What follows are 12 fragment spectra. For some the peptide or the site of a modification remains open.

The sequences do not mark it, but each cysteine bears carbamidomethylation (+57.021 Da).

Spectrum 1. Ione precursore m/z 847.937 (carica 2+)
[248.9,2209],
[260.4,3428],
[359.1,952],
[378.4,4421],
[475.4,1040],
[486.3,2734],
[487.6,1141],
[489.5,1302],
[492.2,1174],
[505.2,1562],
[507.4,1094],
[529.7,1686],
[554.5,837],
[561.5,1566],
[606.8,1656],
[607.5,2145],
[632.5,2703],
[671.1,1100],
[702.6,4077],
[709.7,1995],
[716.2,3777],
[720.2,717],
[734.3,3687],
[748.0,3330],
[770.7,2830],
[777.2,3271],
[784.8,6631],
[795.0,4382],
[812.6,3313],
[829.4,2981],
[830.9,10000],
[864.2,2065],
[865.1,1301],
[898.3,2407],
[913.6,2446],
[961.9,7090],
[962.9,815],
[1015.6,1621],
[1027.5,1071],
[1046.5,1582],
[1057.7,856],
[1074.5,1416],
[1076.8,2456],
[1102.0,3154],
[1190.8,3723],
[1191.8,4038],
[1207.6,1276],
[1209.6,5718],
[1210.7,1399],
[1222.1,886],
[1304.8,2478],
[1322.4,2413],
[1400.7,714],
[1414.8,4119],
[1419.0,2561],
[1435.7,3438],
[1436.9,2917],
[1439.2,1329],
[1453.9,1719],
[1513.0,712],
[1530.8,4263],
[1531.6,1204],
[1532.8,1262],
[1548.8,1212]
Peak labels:
260.4 y2
486.3 y4
961.9 y8
1076.8 y9
1190.8 y10
770.7 y13 2+
505.2 b4
734.3 b6
1209.6 b10
1435.7 b12
1548.8 b13
829.4 b7-H2O
1304.8 b11-H2O
1530.8 b13-H2O
962.9 y8 iso1
1210.7 b10 iso1
1436.9 b12 iso1
1531.6 b13-H2O iso1
Peptide call: [+42.0106]-LSDFNDITNM[+15.9949]LLLK
Reliability: leaning

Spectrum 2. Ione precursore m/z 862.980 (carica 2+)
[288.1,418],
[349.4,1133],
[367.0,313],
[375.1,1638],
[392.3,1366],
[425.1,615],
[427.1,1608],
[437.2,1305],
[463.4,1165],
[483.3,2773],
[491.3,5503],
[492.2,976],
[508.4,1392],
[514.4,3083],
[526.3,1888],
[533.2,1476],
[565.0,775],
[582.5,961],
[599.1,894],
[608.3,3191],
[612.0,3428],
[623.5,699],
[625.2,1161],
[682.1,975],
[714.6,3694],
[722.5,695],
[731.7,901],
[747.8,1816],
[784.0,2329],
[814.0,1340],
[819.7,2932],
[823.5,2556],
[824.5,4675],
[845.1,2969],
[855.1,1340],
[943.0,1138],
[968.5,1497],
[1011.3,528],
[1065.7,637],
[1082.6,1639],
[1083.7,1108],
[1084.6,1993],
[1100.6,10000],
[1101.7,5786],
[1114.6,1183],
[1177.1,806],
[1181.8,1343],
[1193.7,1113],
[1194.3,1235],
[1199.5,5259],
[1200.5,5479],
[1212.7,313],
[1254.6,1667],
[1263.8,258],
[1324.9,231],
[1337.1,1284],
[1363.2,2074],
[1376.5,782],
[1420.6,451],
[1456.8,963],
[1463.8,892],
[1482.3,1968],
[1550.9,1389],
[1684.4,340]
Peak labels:
288.1 y2
514.4 y4
714.6 y6
1100.6 y10
1199.5 y11
1456.8 y14
427.1 b4
526.3 b5
625.2 b6
682.1 b7
1011.3 b10
1082.6 b11
1324.9 b13
1550.9 b15
1181.8 y11-H2O
508.4 b5-H2O
608.3 b6-NH3
1065.7 b11-NH3
1193.7 b12-H2O
1420.6 b14-NH3
1083.7 b11 iso1
1101.7 y10 iso1
Peptide call: [+26.0157]-QNGTVVGTDIAELLLR
Reliability: fairly confident
Calculated mass: 1723.9468 Da
Explained intensity: 41%
Source protein: Protein transport protein Sec16A (SEC16A, O15027)
Position in protein: 1547-1562

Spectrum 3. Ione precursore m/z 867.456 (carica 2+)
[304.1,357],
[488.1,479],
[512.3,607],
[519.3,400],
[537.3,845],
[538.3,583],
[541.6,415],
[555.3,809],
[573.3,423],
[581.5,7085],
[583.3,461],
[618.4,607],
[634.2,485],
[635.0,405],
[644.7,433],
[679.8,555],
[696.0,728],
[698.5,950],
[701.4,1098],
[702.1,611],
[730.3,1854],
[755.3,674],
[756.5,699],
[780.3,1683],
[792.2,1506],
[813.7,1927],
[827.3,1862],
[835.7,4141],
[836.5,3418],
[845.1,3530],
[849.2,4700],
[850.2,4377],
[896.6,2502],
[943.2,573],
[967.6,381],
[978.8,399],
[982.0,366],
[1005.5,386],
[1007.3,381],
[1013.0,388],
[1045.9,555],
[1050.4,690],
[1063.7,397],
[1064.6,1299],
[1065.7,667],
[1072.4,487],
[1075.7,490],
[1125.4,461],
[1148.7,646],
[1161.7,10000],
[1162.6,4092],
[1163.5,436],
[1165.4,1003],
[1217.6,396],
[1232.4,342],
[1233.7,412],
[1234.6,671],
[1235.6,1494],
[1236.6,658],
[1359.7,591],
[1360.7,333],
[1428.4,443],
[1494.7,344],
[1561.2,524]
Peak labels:
304.1 y2
488.1 y4
698.5 y6
896.6 y8
967.6 y9
1064.6 y10
1161.7 y11
581.5 y11 2+
701.4 y13 2+
730.3 y14 2+
780.3 y15 2+
573.3 b6
1359.7 b14
555.3 b6-H2O
1065.7 y10 iso1
1162.6 y11 iso1
1360.7 b14 iso1
Peptide call: SSTGPE[+14.0157]PPAPTPLLAER
Reliability: fairly confident
Calculated mass: 1732.8996 Da
Explained intensity: 42%
Source protein: Serine/arginine repetitive matrix protein 2 (SRRM2, Q9UQ35)
Position in protein: 357-373

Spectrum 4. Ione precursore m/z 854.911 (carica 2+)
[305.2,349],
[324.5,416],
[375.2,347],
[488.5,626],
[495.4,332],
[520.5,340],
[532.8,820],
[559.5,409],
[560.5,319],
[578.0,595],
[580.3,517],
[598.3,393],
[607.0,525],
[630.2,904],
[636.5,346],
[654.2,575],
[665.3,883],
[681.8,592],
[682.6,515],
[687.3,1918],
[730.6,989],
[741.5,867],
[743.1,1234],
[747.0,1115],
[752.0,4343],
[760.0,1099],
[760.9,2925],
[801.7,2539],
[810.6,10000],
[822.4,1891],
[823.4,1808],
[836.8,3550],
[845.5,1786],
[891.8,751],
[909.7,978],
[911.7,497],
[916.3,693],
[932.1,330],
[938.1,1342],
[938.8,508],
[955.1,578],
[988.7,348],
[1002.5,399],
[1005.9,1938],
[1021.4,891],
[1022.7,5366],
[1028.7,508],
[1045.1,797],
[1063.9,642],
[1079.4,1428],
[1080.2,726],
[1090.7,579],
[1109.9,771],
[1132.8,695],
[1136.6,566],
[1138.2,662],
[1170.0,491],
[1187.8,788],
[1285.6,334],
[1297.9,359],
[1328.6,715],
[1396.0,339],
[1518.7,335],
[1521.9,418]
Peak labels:
630.2 y7
687.3 y8
822.4 b8
1022.7 b10
1079.4 b11
1136.6 b12
760.9 b16 2+
810.6 b17 2+
752.0 b16-H2O 2+
1080.2 b11 iso1
Peptide call: [+42.0106]-RYASGSSASLGGPESAVA
Reliability: fairly confident
Calculated mass: 1707.8064 Da
Explained intensity: 42%
Source protein: Plectin (PLEC, Q15149)
Position in protein: 4667-4684

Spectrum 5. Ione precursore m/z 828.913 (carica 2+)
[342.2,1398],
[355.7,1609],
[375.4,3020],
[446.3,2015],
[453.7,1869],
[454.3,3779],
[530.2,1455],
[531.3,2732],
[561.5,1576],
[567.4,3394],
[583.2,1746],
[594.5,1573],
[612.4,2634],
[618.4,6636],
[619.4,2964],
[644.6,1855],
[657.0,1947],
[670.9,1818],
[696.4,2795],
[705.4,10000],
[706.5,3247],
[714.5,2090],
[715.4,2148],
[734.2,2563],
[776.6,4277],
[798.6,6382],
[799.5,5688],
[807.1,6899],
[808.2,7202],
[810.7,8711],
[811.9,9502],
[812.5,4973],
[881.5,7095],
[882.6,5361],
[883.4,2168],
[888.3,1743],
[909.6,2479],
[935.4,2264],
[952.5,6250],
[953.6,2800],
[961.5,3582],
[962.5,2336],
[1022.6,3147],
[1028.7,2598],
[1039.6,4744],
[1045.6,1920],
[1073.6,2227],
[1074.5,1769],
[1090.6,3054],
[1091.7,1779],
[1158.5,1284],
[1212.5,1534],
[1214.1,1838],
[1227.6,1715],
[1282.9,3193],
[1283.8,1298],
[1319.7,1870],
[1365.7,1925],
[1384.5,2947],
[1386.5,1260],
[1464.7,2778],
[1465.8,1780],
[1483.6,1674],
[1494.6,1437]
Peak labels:
375.4 y3
446.3 y4
561.5 y5
618.4 y6
705.4 y7
776.6 y8
961.5 y10
1090.6 y11
454.3 b4
567.4 b5
696.4 b6
810.7 b7
881.5 b8
952.5 b9
1039.6 b10
1073.6 y11-NH3
1365.7 b14-H2O
1464.7 b15-H2O
619.4 y6 iso1
706.5 y7 iso1
953.6 b9 iso1
962.5 y10 iso1
1074.5 y11-NH3 iso1
1091.7 y11 iso1
Peptide call: [+26.0157]-ALQDLENAASGDATVR
Reliability: fairly confident
Calculated mass: 1655.8115 Da
Explained intensity: 45%
Source protein: Regulation of nuclear pre-mRNA domain-containing protein 1B (RPRD1B, Q9NQG5)
Position in protein: 183-198

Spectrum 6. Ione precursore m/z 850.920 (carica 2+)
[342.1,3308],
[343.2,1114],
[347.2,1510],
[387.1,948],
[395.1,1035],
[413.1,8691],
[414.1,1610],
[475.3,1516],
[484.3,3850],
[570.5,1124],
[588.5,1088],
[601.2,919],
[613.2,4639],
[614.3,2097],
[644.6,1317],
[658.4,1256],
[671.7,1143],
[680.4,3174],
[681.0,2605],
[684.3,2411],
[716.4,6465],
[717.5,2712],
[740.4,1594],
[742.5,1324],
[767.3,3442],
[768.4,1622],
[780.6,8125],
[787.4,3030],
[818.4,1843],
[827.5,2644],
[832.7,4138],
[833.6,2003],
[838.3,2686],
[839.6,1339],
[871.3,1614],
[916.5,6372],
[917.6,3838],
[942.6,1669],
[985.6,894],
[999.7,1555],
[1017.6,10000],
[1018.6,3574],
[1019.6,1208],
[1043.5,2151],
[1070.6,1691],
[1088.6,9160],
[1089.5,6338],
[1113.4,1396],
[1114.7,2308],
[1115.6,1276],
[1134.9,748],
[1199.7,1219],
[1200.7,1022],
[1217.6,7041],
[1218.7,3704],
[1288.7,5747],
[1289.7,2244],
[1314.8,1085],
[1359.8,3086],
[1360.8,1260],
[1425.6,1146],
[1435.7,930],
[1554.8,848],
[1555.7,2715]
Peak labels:
347.2 y3
475.3 y4
588.5 y5
716.4 y7
916.5 y9
1017.6 y10
1088.6 y11
1217.6 y12
1288.7 y13
1359.8 y14
680.4 y14 2+
780.6 y16 2+
342.1 b3
413.1 b4
484.3 b5
613.2 b6
684.3 b7
985.6 b10
1113.4 b12
1425.6 b15
1554.8 b16
570.5 y5-H2O
1070.6 y11-H2O
1199.7 y12-H2O
395.1 b4-H2O
767.3 b8-H2O
838.3 b9-H2O
414.1 b4 iso1
614.3 b6 iso1
717.5 y7 iso1
768.4 b8-H2O iso1
917.6 y9 iso1
1018.6 y10 iso1
1089.5 y11 iso1
1200.7 y12-H2O iso1
1218.7 y12 iso1
1289.7 y13 iso1
1360.8 y14 iso1
Peptide call: [+26.0157]-DAEAAEATAEGALKAEK
Reliability: fairly confident
Calculated mass: 1699.8265 Da
Explained intensity: 75%
Source protein: Nuclear receptor corepressor 2 (NCOR2, Q9Y618)
Position in protein: 879-895

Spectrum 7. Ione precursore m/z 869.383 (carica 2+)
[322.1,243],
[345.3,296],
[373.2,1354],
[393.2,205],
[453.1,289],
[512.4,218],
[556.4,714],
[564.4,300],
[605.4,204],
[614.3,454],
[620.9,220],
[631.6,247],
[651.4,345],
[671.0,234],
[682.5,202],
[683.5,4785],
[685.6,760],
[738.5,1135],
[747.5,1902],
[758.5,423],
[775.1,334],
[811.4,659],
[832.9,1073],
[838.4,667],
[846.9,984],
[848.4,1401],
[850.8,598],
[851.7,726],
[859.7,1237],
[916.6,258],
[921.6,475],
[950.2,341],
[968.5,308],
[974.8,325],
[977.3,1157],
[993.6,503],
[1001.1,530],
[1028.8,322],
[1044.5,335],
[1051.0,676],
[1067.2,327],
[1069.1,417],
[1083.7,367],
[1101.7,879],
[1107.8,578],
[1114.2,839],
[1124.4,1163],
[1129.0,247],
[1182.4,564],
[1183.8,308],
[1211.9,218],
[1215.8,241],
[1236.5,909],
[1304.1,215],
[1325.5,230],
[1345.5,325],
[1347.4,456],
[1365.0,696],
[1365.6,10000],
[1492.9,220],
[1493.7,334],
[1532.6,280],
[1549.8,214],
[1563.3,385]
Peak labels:
322.1 y2
393.2 y3
556.4 y4
848.4 y6
977.3 y7
1124.4 y8
1365.6 y11
683.5 y11 2+
1493.7 y12
747.5 y12 2+
373.2 b3
614.3 b6
1182.4 b10
1345.5 b11
1347.4 y11-H2O
738.5 y12-H2O 2+
453.1 b4-NH3
345.3 a3
Peptide call: [+26.0157]-FAQPGSFEYEYAM[+15.9949]R
Reliability: fairly confident
Calculated mass: 1736.7505 Da
Explained intensity: 56%
Source protein: Non-POU domain-containing octamer-binding protein (NONO, Q15233)
Position in protein: 257-270

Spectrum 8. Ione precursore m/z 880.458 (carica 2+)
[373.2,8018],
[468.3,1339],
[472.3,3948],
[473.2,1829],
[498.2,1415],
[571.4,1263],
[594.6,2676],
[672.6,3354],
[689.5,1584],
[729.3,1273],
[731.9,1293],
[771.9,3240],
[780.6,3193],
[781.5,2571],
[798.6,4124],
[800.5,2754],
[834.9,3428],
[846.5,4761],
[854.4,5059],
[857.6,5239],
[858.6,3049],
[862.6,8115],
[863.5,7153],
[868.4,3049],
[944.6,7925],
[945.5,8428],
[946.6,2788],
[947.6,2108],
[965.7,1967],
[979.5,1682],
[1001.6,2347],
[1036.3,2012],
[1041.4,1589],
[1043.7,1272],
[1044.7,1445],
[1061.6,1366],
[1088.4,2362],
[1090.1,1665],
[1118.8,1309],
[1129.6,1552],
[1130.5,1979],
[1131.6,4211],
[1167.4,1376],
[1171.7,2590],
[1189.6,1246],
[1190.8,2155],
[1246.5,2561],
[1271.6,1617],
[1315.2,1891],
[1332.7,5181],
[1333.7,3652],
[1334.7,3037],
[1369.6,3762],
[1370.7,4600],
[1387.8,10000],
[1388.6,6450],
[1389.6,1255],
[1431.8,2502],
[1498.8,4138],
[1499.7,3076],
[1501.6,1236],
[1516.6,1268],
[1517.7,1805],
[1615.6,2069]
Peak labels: nothing assigned
Peptide call: unassigned

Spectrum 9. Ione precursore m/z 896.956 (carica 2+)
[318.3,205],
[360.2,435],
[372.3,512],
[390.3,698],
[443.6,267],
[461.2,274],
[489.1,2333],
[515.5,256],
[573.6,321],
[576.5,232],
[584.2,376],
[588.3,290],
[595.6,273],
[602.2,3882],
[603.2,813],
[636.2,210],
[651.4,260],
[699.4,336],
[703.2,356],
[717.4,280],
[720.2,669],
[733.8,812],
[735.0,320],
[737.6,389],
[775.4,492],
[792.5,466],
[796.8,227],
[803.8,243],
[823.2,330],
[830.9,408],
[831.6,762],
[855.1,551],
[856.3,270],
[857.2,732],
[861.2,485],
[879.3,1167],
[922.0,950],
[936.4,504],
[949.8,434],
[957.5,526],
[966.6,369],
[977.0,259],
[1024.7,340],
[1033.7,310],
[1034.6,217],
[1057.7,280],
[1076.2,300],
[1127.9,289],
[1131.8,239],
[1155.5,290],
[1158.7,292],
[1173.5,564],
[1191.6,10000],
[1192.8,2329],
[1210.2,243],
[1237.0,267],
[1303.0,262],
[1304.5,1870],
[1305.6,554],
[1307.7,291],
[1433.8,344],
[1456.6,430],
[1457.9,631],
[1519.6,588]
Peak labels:
390.3 y4
717.4 y7
1191.6 y11
1304.5 y12
1433.8 y13
360.2 b3
489.1 b4
602.2 b5
372.3 y4-H2O
584.2 b5-H2O
1456.6 b13-H2O
461.2 a4
603.2 b5 iso1
1192.8 y11 iso1
1305.6 y12 iso1
Peptide call: [+42.0106]-DAMELPDYVLLTATAK
Reliability: fairly confident
Calculated mass: 1791.8965 Da
Explained intensity: 56%
Source protein: Liprin-beta-1 (PPFIBP1, Q86W92)
Position in protein: 884-899

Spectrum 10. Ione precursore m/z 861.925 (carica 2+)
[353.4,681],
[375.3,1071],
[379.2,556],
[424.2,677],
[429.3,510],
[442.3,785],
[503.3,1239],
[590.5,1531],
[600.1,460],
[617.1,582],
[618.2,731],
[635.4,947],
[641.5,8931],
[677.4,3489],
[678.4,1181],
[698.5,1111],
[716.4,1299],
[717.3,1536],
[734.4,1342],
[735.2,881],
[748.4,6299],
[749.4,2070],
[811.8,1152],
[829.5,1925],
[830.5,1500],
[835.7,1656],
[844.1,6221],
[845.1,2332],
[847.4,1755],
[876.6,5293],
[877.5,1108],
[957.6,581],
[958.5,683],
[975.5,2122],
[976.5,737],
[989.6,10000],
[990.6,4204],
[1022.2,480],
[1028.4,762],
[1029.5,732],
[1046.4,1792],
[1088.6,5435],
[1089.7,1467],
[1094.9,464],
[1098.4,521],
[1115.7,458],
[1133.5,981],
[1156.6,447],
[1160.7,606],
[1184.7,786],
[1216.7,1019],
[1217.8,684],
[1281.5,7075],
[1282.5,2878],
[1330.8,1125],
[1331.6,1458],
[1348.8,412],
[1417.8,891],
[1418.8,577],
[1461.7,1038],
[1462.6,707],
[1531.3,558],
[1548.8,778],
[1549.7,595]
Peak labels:
375.3 y3
503.3 y4
590.5 y5
677.4 y6
748.4 y7
876.6 y8
989.6 y9
1088.6 y10
1216.7 y12
1330.8 y13
1417.8 y14
635.4 b6
734.4 b7
847.4 b8
975.5 b9
1046.4 b10
1133.5 b11
1348.8 b13
1461.7 b14
1548.8 b15
618.2 b6-NH3
716.4 b7-H2O
717.3 b7-NH3
829.5 b8-H2O
957.6 b9-H2O
958.5 b9-NH3
1028.4 b10-H2O
1115.7 b11-H2O
1331.6 b13-NH3
678.4 y6 iso1
749.4 y7 iso1
877.5 y8 iso1
976.5 b9 iso1
990.6 y9 iso1
1089.7 y10 iso1
1217.8 y12 iso1
1418.8 y14 iso1
1462.6 b14 iso1
1549.7 b15 iso1
Peptide call: DW[+3.9949]SNGAVLQASSQLSR
Reliability: fairly confident
Calculated mass: 1721.8333 Da
Explained intensity: 63%
Source protein: Transcriptional repressor p66-alpha (GATAD2A, Q86YP4)
Position in protein: 517-532

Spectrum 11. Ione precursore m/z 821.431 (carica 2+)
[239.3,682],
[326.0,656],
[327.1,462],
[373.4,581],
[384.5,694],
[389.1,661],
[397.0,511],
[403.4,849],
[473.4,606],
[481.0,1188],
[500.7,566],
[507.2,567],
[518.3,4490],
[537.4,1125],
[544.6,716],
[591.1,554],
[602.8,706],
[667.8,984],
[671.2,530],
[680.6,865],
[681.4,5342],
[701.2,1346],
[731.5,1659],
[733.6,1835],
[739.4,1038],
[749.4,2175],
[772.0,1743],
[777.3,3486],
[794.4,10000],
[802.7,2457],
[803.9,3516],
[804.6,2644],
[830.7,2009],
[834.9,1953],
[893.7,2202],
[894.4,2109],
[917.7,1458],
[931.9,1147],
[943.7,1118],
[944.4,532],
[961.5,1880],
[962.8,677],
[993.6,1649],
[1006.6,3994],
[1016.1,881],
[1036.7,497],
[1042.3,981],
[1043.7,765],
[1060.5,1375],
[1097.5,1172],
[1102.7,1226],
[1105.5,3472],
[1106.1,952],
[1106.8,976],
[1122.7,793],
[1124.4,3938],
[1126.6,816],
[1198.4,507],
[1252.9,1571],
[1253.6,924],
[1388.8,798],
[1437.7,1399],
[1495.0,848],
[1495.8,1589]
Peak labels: nothing assigned
Peptide call: unidentified

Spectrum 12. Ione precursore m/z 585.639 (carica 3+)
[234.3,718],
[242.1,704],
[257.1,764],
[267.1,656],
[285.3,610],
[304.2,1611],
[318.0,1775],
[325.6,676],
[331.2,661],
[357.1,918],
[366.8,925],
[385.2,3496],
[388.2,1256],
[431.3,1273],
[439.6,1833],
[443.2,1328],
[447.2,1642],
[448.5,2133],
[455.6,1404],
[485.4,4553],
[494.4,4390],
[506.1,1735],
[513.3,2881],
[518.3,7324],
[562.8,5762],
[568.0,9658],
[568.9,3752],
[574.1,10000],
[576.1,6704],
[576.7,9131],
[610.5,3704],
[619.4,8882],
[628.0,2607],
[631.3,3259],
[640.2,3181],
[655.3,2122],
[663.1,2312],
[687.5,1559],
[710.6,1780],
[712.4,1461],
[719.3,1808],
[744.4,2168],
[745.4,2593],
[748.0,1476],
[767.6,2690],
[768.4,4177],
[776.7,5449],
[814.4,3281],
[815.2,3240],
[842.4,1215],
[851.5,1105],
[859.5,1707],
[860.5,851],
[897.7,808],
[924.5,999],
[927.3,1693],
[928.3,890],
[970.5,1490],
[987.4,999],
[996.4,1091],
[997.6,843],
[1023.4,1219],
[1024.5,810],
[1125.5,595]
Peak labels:
318.0 y3
431.3 y4
518.3 y5
631.3 y6
745.4 y7
859.5 y8
987.4 y9
494.4 y9 2+
257.1 b5 2+
655.3 b6
768.4 b7
385.2 b7 2+
506.1 b9 2+
562.8 b10 2+
619.4 b11 2+
663.1 b12 2+
719.3 b13 2+
776.7 b14 2+
767.6 b14-H2O 2+
860.5 y8 iso1
Peptide call: IHSSSE[+14.0157]IQNNISLNGK
Reliability: leaning

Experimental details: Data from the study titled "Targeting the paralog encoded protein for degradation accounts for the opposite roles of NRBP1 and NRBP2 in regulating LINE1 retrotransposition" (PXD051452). Species: Homo sapiens. Cleaved with trypsin. Fragments were measured at unit resolution, so match them within 0.5 m/z.